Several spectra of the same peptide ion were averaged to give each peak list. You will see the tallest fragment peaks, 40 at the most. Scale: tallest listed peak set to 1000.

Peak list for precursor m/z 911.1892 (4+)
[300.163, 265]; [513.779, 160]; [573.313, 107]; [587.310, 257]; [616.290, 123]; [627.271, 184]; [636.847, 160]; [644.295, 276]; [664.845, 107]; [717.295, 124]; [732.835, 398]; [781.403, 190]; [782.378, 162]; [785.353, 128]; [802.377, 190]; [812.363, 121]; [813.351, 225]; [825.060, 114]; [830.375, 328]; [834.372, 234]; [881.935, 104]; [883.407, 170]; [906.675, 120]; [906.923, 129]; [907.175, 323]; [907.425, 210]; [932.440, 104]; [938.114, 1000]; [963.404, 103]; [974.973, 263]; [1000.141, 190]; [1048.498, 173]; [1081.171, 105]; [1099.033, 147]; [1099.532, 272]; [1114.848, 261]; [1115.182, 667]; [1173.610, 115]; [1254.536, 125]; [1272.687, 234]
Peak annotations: 781.403 (y(14)++) | 881.935 (y(16)++) | 974.973 (y(18)++) | 1048.498 (y(19)++) | 1099.033 (y(20)++) | 938.114 (y(25)+++) | 1000.141 (y(26)+++) | 1081.171 (y(28)+++) | 1114.848 (y(29)+++) | 300.163 (b(2)) | 644.295 (b(5)) | 830.375 (b(6)) | 627.271 (b(5)-NH3) | 812.363 (b(6)-H2O) | 813.351 (b(6)-NH3) | 802.377 (a(6)) | 906.675 (precursor-H2O++++) | 906.923 (precursor-NH3++++) | 907.175 (precursor-NH3++++ iso1) | 907.425 (precursor-NH3++++ iso2) | 1099.532 (y(20)++ iso1) | 1115.182 (y(29)+++ iso1)
Peptide call: IWTENWPGWFQTFGESNPHRPPEDVAFAVAR (90%)
Mods: none
Formula: C170H233N45O46
Monoisotopic mass: 3640.7276 Da
Matched intensity: 66%
Bonds covered: 9 of 30

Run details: Sample origin: Zea mays. The peptide ions were fragmented by CID.